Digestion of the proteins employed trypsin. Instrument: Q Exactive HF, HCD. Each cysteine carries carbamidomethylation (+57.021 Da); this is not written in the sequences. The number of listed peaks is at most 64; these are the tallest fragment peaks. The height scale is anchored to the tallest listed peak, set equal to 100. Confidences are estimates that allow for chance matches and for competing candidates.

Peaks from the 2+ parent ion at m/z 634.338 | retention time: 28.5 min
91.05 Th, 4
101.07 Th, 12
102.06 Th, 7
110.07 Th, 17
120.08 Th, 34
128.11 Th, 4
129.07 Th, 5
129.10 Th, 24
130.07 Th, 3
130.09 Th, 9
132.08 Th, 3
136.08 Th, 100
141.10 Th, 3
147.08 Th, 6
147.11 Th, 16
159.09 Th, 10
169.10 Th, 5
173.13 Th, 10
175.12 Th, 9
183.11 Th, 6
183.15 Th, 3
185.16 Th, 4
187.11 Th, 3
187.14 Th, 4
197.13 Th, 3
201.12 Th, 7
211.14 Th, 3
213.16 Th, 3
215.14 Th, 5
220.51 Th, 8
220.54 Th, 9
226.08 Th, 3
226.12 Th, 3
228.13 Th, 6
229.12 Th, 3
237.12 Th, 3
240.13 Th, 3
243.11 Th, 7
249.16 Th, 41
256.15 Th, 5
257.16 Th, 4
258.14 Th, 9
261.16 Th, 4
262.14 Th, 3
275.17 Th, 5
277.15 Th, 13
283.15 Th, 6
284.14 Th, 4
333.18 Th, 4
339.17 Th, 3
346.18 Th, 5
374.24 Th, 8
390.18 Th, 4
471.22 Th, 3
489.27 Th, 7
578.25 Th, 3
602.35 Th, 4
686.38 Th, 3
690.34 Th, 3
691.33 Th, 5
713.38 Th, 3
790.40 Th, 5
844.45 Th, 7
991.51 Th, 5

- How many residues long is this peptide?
  A total of 10 residues.

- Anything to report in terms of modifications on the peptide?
  Negative.

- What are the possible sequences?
  LYFNQLDVQK
Certainty: very strong, 99%

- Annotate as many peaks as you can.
  y_1: 147.11
y_2: 275.17
y_3: 374.24
y_4: 489.27
y_5: 602.35
y_7: 844.45
y_8: 991.51
b_2: 277.15
y_1-H2O: 129.10
y_1-NH3: 130.09
y_2-H2O: 257.16
y_2-NH3: 258.14
y_6-NH3: 713.38
a_2: 249.16
internal LD-CO: 201.12
internal VQ: 228.13
internal LD: 229.12
internal NQ: 243.11
internal FNQ: 390.18
internal NQLD: 471.22
imm. Q: 101.07
imm. F: 120.08
imm. Y: 136.08

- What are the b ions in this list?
  b2.

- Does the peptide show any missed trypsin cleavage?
  None were missed.